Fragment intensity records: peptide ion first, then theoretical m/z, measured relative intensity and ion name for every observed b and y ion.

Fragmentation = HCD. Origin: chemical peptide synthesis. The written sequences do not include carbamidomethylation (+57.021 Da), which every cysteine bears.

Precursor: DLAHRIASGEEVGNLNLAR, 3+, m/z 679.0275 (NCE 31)
175.119, 129 [y1]
219.111, 15 [b4^2]
229.118, 172 [b2]
246.156, 75 [y2]
297.161, 34 [b5^2]
300.155, 28 [b3]
353.703, 49 [b6^2]
359.240, 65 [y3]
389.222, 85 [b7^2]
428.754, 25 [y8^2]
432.738, 58 [b8^2]
437.214, 39 [b4]
461.249, 47 [b9^2]
473.283, 211 [y4]
525.770, 365 [b10^2]
586.367, 156 [y5]
590.291, 866 [b11^2]
593.315, 74 [b5]
629.823, 11 [y12^2]
639.826, 136 [b12^2]
668.336, 84 [b13^2]
700.410, 212 [y6]
706.399, 46 [b6]
725.358, 73 [b14^2]
757.432, 999 [y7]
777.437, 94 [b7]
781.900, 38 [b15^2]
799.934, 90 [y15^2]
838.921, 20 [b16^2]
856.500, 267 [y8]
864.469, 35 [b8]
868.464, 190 [y16^2]
895.463, 85 [b17^2]
903.982, 219 [y17^2]
921.490, 46 [b9]
985.543, 126 [y9]
1050.533, 116 [b10]
1114.585, 13 [y10]
1171.607, 26 [y11]
1179.575, 238 [b11]
1258.639, 51 [y12]
1278.644, 21 [b12]
1329.676, 23 [y13]

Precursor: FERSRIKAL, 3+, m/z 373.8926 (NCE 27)
132.102, 416 [y1]
203.139, 97 [y2]
277.118, 38 [b2]
338.680, 149 [b5^2]
395.222, 33 [b6^2]
422.280, 46 [y7^2]
433.219, 25 [b3]
459.269, 999 [b7^2]
486.801, 143 [y8^2]
494.788, 525 [b8^2]

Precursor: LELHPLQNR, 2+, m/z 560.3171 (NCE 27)
175.119, 21 [y1]
243.134, 117 [b2]
289.162, 6 [y2]
356.218, 11 [b3]
382.712, 302 [y6^2]
417.220, 8 [y3]
439.254, 198 [y7^2]
493.277, 283 [b4]
503.775, 36 [y8^2]
530.305, 33 [y4]
627.357, 999 [y5]
764.416, 125 [y6]
831.472, 8 [b7]
877.500, 58 [y7]

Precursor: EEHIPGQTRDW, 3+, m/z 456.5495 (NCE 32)
205.097, 81 [y1]
289.140, 16 [y4^2]
320.124, 68 [y2]
396.151, 938 [b3]
430.206, 87 [y7^2]
476.225, 205 [y3]
509.235, 274 [b4]
577.273, 999 [y4]
663.310, 69 [b6]
705.331, 264 [y5]
762.353, 308 [y6]
859.406, 130 [y7]

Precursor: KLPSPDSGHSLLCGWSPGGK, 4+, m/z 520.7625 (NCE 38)
131.081, 12 [y3^2]
147.113, 176 [y1]
179.608, 103 [y4^2]
204.134, 221 [y2]
223.124, 39 [y5^2]
242.186, 193 [b2]
261.156, 329 [y3]
262.166, 33 [b5^2]
358.208, 999 [y4]
424.690, 21 [y8^2]
426.271, 43 [b4]
445.241, 673 [y5]
460.235, 130 [b9^2]
503.751, 271 [b10^2]
560.293, 198 [b11^2]
616.835, 63 [b12^2]
631.320, 89 [y6]
638.351, 38 [b6]
688.341, 239 [y7]
725.361, 30 [b14^2]
725.383, 30 [b7]
848.372, 53 [y8]

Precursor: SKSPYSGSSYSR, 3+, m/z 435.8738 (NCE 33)
175.119, 278 [y1]
213.111, 33 [y3^2]
216.134, 266 [b2]
256.627, 44 [y4^2]
262.151, 426 [y2]
300.143, 16 [y5^2]
303.166, 172 [b3]
325.661, 44 [b6^2]
354.172, 14 [b7^2]
400.219, 295 [b4]
425.214, 762 [y3]
502.228, 11 [y9^2]
512.246, 999 [y4]
563.282, 187 [b5]
599.278, 496 [y5]
650.314, 34 [b6]
656.300, 717 [y6]
743.332, 547 [y7]
906.395, 51 [y8]

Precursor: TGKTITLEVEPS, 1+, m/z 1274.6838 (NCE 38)
106.050, 43 [y1]
159.076, 73 [b2]
203.103, 229 [y2]
287.171, 600 [b3]
388.219, 999 [b4]
501.303, 421 [b5]
602.351, 232 [b6]
715.435, 172 [b7]
844.477, 122 [b8]

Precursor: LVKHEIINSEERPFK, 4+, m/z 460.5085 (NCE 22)
147.113, 50 [y1]
213.160, 118 [b2]
239.660, 38 [b4^2]
274.171, 22 [y4^2]
294.181, 7 [y2]
304.182, 98 [b5^2]
338.692, 328 [y5^2]
360.724, 211 [b6^2]
373.865, 57 [y9^3]
391.234, 19 [y3]
403.214, 14 [y6^2]
411.559, 20 [y10^3]
417.266, 105 [b7^2]
446.730, 127 [y7^2]
454.574, 58 [y11^3]
474.287, 37 [b8^2]
478.314, 49 [b4]
483.600, 46 [b12^3]
500.260, 160 [y12^3]
503.751, 501 [y8^2]
515.951, 20 [b13^3]
517.803, 30 [b9^2]
542.958, 999 [y13^3]
547.335, 13 [y4]
560.293, 649 [y9^2]
564.974, 193 [b14^3]
575.981, 719 [y14^3]
582.325, 117 [b10^2]
607.356, 94 [b5]
616.835, 168 [y10^2]
646.846, 10 [b11^2]
676.378, 28 [y5]
681.357, 101 [y11^2]
720.440, 59 [b6]
724.896, 12 [b12^2]
749.886, 184 [y12^2]
805.420, 16 [y6]
833.524, 8 [b7]
892.452, 19 [y7]
1006.495, 14 [y8]

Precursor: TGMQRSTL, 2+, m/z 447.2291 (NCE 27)
132.102, 195 [y1]
159.076, 345 [b2]
233.150, 102 [y2]
287.642, 23 [b5^2]
290.117, 41 [b3]
302.674, 12 [y5^2]
320.182, 12 [y3]
331.158, 45 [b6^2]
368.195, 205 [y6^2]
381.682, 47 [b7^2]
396.705, 59 [y7^2]
418.175, 11 [b4]
476.283, 283 [y4]
574.277, 103 [b5]
604.341, 999 [y5]
661.309, 190 [b6]
735.382, 736 [y6]
762.356, 222 [b7]
792.403, 865 [y7]